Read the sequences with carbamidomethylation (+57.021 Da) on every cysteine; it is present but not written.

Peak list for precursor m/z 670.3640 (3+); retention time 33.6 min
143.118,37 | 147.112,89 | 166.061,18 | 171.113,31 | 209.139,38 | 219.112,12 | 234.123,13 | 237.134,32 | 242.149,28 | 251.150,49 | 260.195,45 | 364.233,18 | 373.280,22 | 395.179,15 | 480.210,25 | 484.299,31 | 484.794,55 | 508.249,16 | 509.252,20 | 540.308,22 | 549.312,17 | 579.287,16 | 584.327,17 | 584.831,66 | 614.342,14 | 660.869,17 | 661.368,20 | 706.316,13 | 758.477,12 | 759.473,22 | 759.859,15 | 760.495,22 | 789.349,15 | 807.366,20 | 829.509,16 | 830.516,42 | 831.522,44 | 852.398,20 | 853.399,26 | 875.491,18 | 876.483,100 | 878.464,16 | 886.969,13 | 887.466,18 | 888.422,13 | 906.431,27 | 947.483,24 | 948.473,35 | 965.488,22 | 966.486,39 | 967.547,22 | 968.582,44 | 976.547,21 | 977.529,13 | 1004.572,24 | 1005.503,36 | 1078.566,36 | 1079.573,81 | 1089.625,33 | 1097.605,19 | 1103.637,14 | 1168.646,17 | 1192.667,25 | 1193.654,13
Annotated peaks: {"y1": 147.112, "y8": 876.483, "y9": 1004.572, "y10": 1103.637, "y16^2+": 886.969, "b2": 237.134, "b6": 706.316, "b7": 807.366, "b8": 906.431, "b9": 1005.503, "y16-NH3^2+": 878.464, "b7-H2O": 789.349, "b7-H2O^2+": 395.179, "b8-H2O": 888.422, "a2": 209.139, "y16^2+ iso1": 887.466}
Putative peptide: HVENPETVVKPGETVFVK
Confidence: highly likely, 90%
Elemental formula: C91H145N23O28
Calculated mass: 2008.0629 Da
Precursor error: +3.6 ppm
Bond coverage: 7 of 17
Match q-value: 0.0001
Order taken from the database: H1-V2, E3-E6, P11-V17
Apparently also in the isolation window: GIAEHAANSILIK, 2+, precursor 668.88. Ions: b2 171.113, b3 242.149, y2 260.195, y3 373.280, b5 508.249, b6 579.287, y7 758.477, y8 829.509

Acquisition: The sample was digested using trypsin.